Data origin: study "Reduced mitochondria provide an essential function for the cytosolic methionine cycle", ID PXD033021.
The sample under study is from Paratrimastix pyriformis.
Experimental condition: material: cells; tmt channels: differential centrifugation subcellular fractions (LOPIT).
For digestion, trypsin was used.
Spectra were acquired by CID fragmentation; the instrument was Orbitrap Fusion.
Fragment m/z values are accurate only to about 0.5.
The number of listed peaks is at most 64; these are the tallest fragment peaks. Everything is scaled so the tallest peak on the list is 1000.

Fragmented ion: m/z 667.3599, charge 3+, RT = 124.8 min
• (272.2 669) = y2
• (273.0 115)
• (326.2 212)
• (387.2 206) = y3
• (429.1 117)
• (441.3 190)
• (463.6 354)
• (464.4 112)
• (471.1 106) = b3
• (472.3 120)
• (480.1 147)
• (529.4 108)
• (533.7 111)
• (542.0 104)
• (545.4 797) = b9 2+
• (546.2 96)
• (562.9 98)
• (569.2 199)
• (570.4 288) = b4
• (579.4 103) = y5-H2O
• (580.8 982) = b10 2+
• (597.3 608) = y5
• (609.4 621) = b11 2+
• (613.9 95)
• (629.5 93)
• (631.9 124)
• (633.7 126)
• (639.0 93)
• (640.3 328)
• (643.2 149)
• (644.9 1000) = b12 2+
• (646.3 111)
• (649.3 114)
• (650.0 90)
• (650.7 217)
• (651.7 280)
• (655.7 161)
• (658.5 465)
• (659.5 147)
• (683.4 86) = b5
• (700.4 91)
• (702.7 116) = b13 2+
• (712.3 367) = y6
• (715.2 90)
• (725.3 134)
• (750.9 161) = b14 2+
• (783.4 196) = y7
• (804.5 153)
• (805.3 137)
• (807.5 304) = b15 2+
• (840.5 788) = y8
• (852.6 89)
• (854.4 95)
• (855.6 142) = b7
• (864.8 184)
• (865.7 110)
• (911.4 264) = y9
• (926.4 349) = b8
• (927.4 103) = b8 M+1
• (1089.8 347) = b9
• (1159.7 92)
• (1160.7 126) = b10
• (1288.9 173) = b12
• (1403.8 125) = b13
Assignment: (+229.16)-AAVVLGDAYAGADPLDPR
Assignment confidence: very high, 99%
Lower-ranked matches: none found
Error: +0.1 ppm
Matched intensity: 61%
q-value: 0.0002
Protein match: Cap-specific mRNA (nucleoside-2'-O-)-methyltransferase 2 (PAPYR_4850, A0ABQ8UJA4)